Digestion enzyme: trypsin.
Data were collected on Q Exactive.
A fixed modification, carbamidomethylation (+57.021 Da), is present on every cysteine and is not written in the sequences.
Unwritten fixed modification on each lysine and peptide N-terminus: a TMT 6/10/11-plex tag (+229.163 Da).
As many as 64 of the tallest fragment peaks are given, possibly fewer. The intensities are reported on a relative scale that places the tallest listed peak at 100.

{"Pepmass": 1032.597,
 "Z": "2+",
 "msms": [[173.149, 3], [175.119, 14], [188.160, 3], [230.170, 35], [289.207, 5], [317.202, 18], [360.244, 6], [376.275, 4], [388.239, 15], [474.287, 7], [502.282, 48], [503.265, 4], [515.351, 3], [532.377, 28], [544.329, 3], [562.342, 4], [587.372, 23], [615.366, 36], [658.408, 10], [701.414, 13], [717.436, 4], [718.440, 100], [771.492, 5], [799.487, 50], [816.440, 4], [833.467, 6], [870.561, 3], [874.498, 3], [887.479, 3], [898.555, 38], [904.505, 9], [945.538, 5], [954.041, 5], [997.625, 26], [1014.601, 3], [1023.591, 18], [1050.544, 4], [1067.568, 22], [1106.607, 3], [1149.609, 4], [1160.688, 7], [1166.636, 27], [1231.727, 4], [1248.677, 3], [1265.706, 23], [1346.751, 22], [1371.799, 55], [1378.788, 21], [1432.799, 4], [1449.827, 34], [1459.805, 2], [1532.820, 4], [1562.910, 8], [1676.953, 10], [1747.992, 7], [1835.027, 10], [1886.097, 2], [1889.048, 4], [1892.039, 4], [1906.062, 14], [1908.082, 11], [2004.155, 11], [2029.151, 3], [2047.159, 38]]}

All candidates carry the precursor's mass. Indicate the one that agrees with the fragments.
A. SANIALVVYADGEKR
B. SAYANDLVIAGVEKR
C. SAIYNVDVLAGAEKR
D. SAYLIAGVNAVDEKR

Best fit: A

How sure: 99%
Peaks accounted for: 175.119: y(1), 230.170: whole tag, 289.207: a(1), 317.202: b(1), 360.244: a(2), 388.239: b(2), 474.287: a(3), 502.282: b(3), 515.351: y(2)-NH3, 532.377: y(2), 544.329: internal GEK, 587.372: a(4), 615.366: b(4), 701.414: y(4)-NH3, 718.440: y(4), 771.492: a(6), 799.487: b(6), 816.440: y(5)-NH3, 833.467: y(5), 870.561: a(7), 874.498: y(14) 2+, 887.479: y(6)-NH3, 898.555: b(7), 904.505: y(6), 945.538: b(14) 2+, 997.625: b(8), 1023.591: precursor-H2O 2+, 1050.544: y(7)-NH3, 1067.568: y(7), 1149.609: y(8)-NH3, 1160.688: b(9), 1166.636: y(8), 1231.727: b(10), 1248.677: y(9)-NH3, 1265.706: y(9), 1346.751: b(11), 1378.788: y(10), 1432.799: y(11)-NH3, 1449.827: y(11), 1532.820: b(13), 1562.910: y(12), 1676.953: y(13), 1747.992: y(14)